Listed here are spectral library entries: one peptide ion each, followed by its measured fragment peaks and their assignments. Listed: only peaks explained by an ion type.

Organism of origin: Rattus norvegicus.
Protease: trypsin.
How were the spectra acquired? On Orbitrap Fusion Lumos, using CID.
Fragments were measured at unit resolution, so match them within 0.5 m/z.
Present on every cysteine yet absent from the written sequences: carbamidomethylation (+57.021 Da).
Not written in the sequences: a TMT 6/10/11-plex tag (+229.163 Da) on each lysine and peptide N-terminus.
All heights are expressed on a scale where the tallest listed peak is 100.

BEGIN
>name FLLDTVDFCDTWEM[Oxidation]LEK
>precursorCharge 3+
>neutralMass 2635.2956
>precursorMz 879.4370
m/z,INTENSITY (%),Annotation
376.32,41.69,y1
505.34,56.13,y2
618.35,52.18,y3
765.60,62.20,y4
860.10,45.32,y11++
862.75,100.00,b12-H2O++
894.40,29.23,y5
1010.08,30.58,b14++
1033.48,24.95,b7
1131.35,36.40,b16++
1180.65,25.64,b8
1556.78,30.70,b11
END
Reliability: 99%

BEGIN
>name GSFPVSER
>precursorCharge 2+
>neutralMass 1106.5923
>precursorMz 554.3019
m/z,INTENSITY (%),Annotation
175.11,27.61,y1
287.14,10.16,b1
346.18,5.62,a2
356.15,7.39,b2-H2O
374.14,31.35,b2
493.24,9.80,a3
503.28,7.28,b3-H2O
521.28,72.90,b3
522.40,10.50,b3 iso1
545.30,80.18,parent-H2O++
587.26,28.00,y5
618.30,9.31,b4
689.38,22.46,a5
717.38,90.23,b5
734.35,14.75,y6
776.50,6.11,a6
786.34,8.12,b6-H2O
804.43,32.76,b6
821.39,13.71,y7
915.46,10.13,b7-H2O
933.45,100.00,b7
934.49,5.22,b7 iso1
END
Reliability: 99%